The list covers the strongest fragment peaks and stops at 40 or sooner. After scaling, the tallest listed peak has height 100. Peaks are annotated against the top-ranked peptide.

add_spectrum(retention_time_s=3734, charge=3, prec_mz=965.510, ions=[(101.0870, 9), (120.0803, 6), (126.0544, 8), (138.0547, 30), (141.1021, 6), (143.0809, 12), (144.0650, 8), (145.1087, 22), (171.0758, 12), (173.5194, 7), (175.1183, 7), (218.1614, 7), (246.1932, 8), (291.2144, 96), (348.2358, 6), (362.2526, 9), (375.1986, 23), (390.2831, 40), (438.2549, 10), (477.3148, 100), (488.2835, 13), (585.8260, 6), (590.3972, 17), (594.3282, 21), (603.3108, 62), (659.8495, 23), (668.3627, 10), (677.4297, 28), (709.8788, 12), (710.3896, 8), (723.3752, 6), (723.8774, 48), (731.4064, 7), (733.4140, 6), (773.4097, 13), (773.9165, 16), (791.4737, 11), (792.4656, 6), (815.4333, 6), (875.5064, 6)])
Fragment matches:
291.2144: y1
390.2831: y2
477.3148: y3
590.3972: y4
677.4297: y5
791.4737: y6
375.1986: b2
488.2835: b3
603.3108: b4
875.5064: b5
438.2549: b5^2
594.3282: b8^2
659.8495: b9^2
723.8774: b10^2
773.4097: b11^2
218.1614: a1
145.1087: whole tag
773.9165: b11^2+i
Candidate peptides:
1) [iTRAQ4plex]-TEIDK[iTRAQ4plex]PSQMQVTDVQDNSISVK[iTRAQ4plex] - 0.99
Chemical formula: C114[13C]9H208N31[15N]3O43S; Theoretical neutral mass: 2893.5068 Da; Share of listed intensity explained: 74%; Bond coverage: 14 of 21; Source protein: Fibronectin (FN1, P02751); Taxon: Homo sapiens; Precursor neutral mass: 2893.508 Da

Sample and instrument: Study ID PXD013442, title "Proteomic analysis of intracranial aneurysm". The sample material stems from Homo sapiens. The sample: material: brain vessel tissue; groups in itraq mix: control and three intracranial aneurysm subgroups (pooled). The digest was prepared with trypsin. Acquired on LTQ Orbitrap with HCD.